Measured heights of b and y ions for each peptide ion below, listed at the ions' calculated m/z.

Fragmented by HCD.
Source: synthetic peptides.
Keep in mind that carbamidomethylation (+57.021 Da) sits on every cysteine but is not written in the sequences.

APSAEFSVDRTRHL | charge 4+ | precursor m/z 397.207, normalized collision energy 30
mz:132.102 I:6 ion:y1;
mz:169.097 I:7 ion:b2;
mz:256.129 I:15 ion:b3;
mz:269.161 I:7 ion:y2;
mz:327.166 I:9 ion:b4;
mz:328.518 I:3 ion:y8+++;
mz:341.709 I:19 ion:y5++;
mz:399.222 I:16 ion:y6++;
mz:425.262 I:2 ion:y3;
mz:448.757 I:39 ion:y7++;
mz:456.209 I:12 ion:b5;
mz:492.273 I:100 ion:y8++;
mz:505.595 I:3 ion:y13+++;
mz:526.310 I:2 ion:y4;
mz:565.807 I:32 ion:y9++;
mz:603.277 I:1 ion:b6;
mz:630.328 I:19 ion:y10++;
mz:665.847 I:11 ion:y11++;
mz:709.363 I:21 ion:y12++

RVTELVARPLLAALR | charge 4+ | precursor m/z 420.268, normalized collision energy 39
mz:175.119 I:72 ion:y1;
mz:215.642 I:1 ion:y4++;
mz:256.177 I:10 ion:b2;
mz:288.203 I:19 ion:y2;
mz:357.224 I:21 ion:b3;
mz:359.240 I:32 ion:y3;
mz:377.253 I:4 ion:y7++;
mz:430.277 I:54 ion:y4;
mz:455.303 I:5 ion:y8++;
mz:463.283 I:15 ion:b8++;
mz:464.289 I:3 ion:b13+++;
mz:486.267 I:100 ion:b4;
mz:490.822 I:69 ion:y9++;
mz:511.809 I:11 ion:b9++;
mz:540.356 I:71 ion:y10++;
mz:543.361 I:14 ion:y5;
mz:568.351 I:25 ion:b10++;
mz:596.898 I:16 ion:y11++;
mz:599.351 I:31 ion:b5;
mz:624.893 I:6 ion:b11++;
mz:656.445 I:5 ion:y6;
mz:660.411 I:1 ion:b12++;
mz:661.419 I:2 ion:y12++;
mz:698.420 I:4 ion:b6;
mz:753.498 I:43 ion:y7;
mz:769.457 I:3 ion:b7

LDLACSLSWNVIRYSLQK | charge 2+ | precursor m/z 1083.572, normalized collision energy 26
mz:147.113 I:2 ion:y1;
mz:275.171 I:21 ion:y2;
mz:342.202 I:10 ion:b3;
mz:388.255 I:11 ion:y3;
mz:413.239 I:4 ion:b4;
mz:475.287 I:3 ion:y4;
mz:573.270 I:3 ion:b5;
mz:638.351 I:12 ion:y5;
mz:660.302 I:4 ion:b6;
mz:773.386 I:7 ion:b7;
mz:794.452 I:19 ion:y6;
mz:797.441 I:8 ion:y13++;
mz:877.456 I:13 ion:y14++;
mz:889.948 I:3 ion:b15++;
mz:907.536 I:11 ion:y7;
mz:912.975 I:13 ion:y15++;
mz:946.490 I:3 ion:b16++;
mz:969.517 I:100 ion:y16++;
mz:1006.604 I:3 ion:y8;
mz:1010.520 I:10 ion:b17++;
mz:1027.030 I:4 ion:y17++;
mz:1046.498 I:4 ion:b9;
mz:1120.647 I:17 ion:y9;
mz:1259.609 I:4 ion:b11;
mz:1306.727 I:10 ion:y10;
mz:1393.759 I:16 ion:y11;
mz:1506.843 I:3 ion:y12;
mz:1593.875 I:4 ion:y13

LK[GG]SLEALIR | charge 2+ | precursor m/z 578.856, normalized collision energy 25
mz:175.119 I:6 ion:y1;
mz:288.203 I:5 ion:y2;
mz:356.229 I:24 ion:b2;
mz:401.287 I:2 ion:y3;
mz:443.261 I:8 ion:b3;
mz:472.324 I:9 ion:y4;
mz:522.314 I:27 ion:y8++;
mz:556.345 I:3 ion:b4;
mz:601.367 I:10 ion:y5;
mz:685.388 I:4 ion:b5;
mz:714.451 I:12 ion:y6;
mz:756.425 I:3 ion:b6;
mz:801.483 I:100 ion:y7;
mz:869.509 I:3 ion:b7;
mz:982.593 I:4 ion:b8;
mz:1043.621 I:4 ion:y8